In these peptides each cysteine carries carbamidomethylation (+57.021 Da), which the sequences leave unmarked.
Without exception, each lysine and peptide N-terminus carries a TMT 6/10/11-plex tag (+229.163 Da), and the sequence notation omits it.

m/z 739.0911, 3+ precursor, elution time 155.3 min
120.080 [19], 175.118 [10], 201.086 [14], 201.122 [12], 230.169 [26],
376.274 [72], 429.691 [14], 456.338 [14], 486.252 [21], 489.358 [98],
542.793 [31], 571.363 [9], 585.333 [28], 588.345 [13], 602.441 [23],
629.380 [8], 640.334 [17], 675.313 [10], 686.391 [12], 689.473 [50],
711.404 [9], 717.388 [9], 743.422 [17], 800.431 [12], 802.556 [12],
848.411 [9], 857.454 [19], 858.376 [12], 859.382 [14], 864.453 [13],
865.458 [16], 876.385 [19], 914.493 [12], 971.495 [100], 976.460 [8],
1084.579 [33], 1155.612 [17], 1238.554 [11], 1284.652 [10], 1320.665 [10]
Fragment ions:
  376.274 y1 +K
  489.358 y2 +L
  602.441 y3 +I
  689.473 y4 +S
  802.556 y5 +L
  456.338 b2 +LL
  571.363 b3 +D
  686.391 b4 +D
  800.431 b5 +N
  857.454 b6 +G
  971.495 b7 +N
  1084.579 b8 +I
  1155.612 b9 +A
  1284.652 b10 +E
  201.086 int(AE)
  201.122 int(LS)
  230.169 tag ion
Call: LLDDNGNIAEELSILK
Est. probability: 99%
Modifications: only the fixed ones; Theoretical neutral mass: 2214.2513 Da; Mass error: +0.1 ppm; Bond coverage: 14 of 15; Protein match: Selenoprotein F (SELENOF, A0ABI7YRJ7); Neutral mass: 2214.251 Da; Stretches of unproven order: L1-L2

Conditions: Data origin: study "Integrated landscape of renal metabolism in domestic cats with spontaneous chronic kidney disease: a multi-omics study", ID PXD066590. This one is from Felis catus. Proteins were digested with trypsin. The spectra were recorded on Orbitrap Fusion Lumos.